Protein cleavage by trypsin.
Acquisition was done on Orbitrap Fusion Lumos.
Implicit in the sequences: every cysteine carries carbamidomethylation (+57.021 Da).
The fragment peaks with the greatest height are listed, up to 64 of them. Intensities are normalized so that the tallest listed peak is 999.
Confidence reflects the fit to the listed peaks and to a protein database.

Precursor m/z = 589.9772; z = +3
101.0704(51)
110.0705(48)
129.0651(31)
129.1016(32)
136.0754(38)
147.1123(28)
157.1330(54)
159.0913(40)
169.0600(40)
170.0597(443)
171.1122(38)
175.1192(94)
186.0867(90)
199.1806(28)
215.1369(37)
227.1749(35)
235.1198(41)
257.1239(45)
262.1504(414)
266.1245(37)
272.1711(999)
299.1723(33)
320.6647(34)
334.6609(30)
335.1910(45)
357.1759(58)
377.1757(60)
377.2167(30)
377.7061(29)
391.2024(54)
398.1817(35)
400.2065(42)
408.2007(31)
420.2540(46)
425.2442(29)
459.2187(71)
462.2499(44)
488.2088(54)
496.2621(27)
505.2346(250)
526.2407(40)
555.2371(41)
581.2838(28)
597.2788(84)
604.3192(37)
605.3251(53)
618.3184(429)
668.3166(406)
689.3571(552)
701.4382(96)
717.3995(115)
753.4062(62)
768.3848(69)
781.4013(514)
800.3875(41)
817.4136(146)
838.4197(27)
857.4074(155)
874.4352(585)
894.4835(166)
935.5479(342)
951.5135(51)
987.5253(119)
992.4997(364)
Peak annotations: 101.0704 is Q immonium, 110.0705 is H immonium, 171.1122 is LG internal, 175.1192 is y1, 186.0867 is GQ internal, 199.1806 is LL-CO internal, 227.1749 is LL internal, 257.1239 is GQA internal, 262.1504 is y2, 266.1245 is HQ internal, 299.1723 is LGQ internal, 334.6609 is b6++, 357.1759 is LQD internal, 377.1757 is y3, 391.2024 is b7++, 398.1817 is b3, 400.2065 is y7-H2O++, 408.2007 is HQAA internal, 488.2088 is y4-NH3, 505.2346 is y4, 526.2407 is b4, 597.2788 is b5, 604.3192 is b6-CH4SO, 618.3184 is y5, 668.3166 is b6, 689.3571 is y6, 717.3995 is b7-CH4SO, 753.4062 is a7, 781.4013 is b7, 800.3875 is y7-NH3, 817.4136 is y7, 857.4074 is y8-NH3, 874.4352 is y8, 894.4835 is b8, 951.5135 is b9, 987.5253 is y9
Possible identities:
1. LM[Oxidation]HQAALLGQALQDSR (0.99)
Molecular formula: C74H126N24O24S
Calculated monoisotopic mass: 1766.9098 Da
Mass error: +0.0 ppm
Explained intensity: 61%
Cleavages seen: 13 of 15
Residues whose order the peaks leave open: L1-H3